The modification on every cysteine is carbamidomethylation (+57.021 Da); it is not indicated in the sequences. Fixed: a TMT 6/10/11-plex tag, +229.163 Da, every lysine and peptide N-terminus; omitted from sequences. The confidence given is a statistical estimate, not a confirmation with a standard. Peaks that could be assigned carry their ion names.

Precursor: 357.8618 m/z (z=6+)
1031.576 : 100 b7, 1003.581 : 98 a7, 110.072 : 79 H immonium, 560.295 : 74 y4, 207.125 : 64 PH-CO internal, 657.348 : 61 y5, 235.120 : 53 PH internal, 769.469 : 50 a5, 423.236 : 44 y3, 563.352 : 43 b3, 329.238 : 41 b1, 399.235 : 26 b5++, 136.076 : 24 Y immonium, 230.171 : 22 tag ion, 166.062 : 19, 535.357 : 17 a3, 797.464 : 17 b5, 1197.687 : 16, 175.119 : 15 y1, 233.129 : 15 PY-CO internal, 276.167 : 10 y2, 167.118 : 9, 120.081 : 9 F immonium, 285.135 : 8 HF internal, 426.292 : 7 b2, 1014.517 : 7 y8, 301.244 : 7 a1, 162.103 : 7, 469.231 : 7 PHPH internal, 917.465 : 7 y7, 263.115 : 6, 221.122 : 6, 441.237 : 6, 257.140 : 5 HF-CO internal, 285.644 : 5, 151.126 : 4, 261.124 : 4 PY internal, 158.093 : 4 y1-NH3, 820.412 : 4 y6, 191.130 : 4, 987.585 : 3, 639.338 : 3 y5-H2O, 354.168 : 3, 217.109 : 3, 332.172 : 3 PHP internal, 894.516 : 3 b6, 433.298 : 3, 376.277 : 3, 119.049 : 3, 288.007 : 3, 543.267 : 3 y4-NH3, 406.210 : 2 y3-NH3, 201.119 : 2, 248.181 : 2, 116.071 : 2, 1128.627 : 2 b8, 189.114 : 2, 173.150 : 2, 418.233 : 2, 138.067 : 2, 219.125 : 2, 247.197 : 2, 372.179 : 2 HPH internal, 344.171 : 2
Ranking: {"VPHPHPHPPPYPHFTR": "confident"}
Mods: only the fixed ones
Elemental formula: C100[13C]4H145N28[15N]O21
Calculated mass: 2141.1274 Da
Mass error: -0.1 ppm
Backbone bonds with an ion: 14 of 15
Protein match: Scaffold attachment factor B2 (SAFB2, Q14151)
Residues: 936-951
Precursor neutral mass: 2141.127 Da

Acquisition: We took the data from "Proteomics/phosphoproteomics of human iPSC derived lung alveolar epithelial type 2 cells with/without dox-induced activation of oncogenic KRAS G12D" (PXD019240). Sample species: Homo sapiens. The sample: strain: iPSC line with NKX2-1 GFP and SFTPC tdTomato reporters; material: iPSC-derived alveolar epithelial type 2 cells; genotype: doxycycline-inducible KRAS G12D in AAVS1; extract: whole proteome; tmt mix: doxycycline vs vehicle. For digestion, trypsin was used. MS instrument: Q Exactive HF-X. The software merged each recognised isotope cluster into one peak at charge 1.